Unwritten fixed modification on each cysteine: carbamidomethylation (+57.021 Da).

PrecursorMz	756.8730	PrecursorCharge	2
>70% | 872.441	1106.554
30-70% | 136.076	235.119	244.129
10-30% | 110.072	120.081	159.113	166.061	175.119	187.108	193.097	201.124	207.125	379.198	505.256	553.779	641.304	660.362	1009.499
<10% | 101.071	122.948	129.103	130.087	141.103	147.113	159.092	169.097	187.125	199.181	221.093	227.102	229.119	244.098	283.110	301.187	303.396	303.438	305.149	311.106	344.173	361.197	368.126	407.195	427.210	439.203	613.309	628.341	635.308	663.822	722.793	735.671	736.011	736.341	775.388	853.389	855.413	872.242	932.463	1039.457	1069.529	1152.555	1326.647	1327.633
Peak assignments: y1 at 175.119, y2 at 361.197, y4 at 660.362, y5 at 775.388, y6 at 872.441, y7 at 1009.499, y7²⁺ at 505.256, y8 at 1106.554, y8²⁺ at 553.779, y9²⁺ at 635.308, y10 at 1326.647, y10²⁺ at 663.822, b2 at 187.108, b3 at 244.129, b4 at 407.195, b6 at 641.304, b8 at 853.389, b9 at 1039.457, b10 at 1152.555, y2-NH3 at 344.173, y6-NH3 at 855.413, b2-H2O at 169.097, a2 at 159.113, a4 at 379.198, a6 at 613.309, int(GY-CO) at 193.097, int(PH-CO) at 207.125, int(GY) at 221.093, int(PH) at 235.119, immonium H at 110.072, immonium Y at 136.076, immonium W at 159.092
Best match: SVGYPHPDWIWR (very high)
Error: +0.3 ppm | Matched intensity: 80% | Bonds covered: 10 of 11 | Protein match: Neuroplastin (NPTN, Q9Y639) | Residues: 261-272 | Taxon: Homo sapiens | Neutral mass: 1511.731 Da | Order taken from the database: S1-V2

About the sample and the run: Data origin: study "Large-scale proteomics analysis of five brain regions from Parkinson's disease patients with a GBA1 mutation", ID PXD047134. Material from Homo sapiens was analysed. Sample details: material: brain tissue; clinical group: idiopathic Parkinson's disease. The peptides result from digestion with trypsin. Recorded with HCD fragmentation (instrument: Q Exactive HF).